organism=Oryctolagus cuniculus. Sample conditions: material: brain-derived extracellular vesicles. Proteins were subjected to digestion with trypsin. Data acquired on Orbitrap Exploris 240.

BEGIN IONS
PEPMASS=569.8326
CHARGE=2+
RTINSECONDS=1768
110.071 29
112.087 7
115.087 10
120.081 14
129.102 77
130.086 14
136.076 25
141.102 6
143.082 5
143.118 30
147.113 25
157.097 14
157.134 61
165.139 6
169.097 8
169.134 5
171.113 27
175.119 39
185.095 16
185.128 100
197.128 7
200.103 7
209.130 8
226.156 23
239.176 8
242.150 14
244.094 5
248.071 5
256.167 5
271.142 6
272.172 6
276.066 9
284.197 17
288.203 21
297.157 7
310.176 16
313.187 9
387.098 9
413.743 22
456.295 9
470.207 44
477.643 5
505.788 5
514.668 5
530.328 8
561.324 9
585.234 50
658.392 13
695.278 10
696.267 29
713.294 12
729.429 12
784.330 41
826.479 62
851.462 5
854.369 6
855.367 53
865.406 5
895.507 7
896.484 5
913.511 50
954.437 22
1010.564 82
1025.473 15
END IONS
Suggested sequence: KPSPAQLELR, very strong
Chemical formula: C50H87N15O15 | Bonds covered: 8 of 9 | From protein: Pyridoxal kinase (PDXK, G1U2B5) | Residues: 283-292 | Protein's organism: Oryctolagus cuniculus | Neutral mass: 1137.651 Da | Residues the ladder does not order: L7-E8
Annotated peaks:
imm R-17 112.087
y1 175.119
b2-17 209.130
b2 226.156
y2 288.203
int PAQ 297.157
b3 313.187
y7^2+ 413.743
y9^2+ 505.788
y4 530.328
prec-17^2+ 561.324
y5 658.392
y6 729.429
y7 826.479
b8 851.462
y8-18 895.507
y8-17 896.484
y8 913.511
y9 1010.564